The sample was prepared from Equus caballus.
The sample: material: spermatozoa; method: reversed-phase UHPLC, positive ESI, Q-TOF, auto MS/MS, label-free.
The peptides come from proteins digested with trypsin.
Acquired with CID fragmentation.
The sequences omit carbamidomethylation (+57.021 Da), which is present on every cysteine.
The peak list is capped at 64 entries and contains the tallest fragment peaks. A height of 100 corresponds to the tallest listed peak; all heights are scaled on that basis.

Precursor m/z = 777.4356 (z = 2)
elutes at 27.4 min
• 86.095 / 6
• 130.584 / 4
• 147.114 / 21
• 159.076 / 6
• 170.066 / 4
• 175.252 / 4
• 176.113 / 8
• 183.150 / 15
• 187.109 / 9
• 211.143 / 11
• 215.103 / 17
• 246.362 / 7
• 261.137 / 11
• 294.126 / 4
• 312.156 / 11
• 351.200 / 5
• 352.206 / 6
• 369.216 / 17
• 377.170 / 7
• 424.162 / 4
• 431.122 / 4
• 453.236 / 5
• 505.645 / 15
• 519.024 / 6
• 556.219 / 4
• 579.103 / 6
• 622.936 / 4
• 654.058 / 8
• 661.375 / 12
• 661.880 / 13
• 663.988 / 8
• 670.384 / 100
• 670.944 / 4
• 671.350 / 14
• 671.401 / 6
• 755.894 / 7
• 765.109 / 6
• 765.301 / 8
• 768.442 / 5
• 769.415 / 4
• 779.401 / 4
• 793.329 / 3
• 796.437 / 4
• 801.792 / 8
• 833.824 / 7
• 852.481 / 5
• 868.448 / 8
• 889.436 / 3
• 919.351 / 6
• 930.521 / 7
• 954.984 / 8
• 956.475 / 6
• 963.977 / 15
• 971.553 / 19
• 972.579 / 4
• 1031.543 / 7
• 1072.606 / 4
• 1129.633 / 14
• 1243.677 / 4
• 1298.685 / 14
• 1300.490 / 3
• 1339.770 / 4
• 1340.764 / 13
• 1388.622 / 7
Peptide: DVPLGTPLCIIVEK (90%)
Elemental formula: C70H120N16O21S | Mass error: +2.0 ppm | Explained intensity: 43% | Bonds covered: 6 of 13
Peak labels:
y12^2	670.384
y1	147.114
y8	971.553
b2	215.103
internal PLGT	369.216
y10	1129.633
y12-NH3^2	661.880
y12-H2O^2	661.375
b3	312.156
a2	187.109
L/I immonium	86.095
precursor-H2O^2	768.442
y12	1339.770
y9	1072.606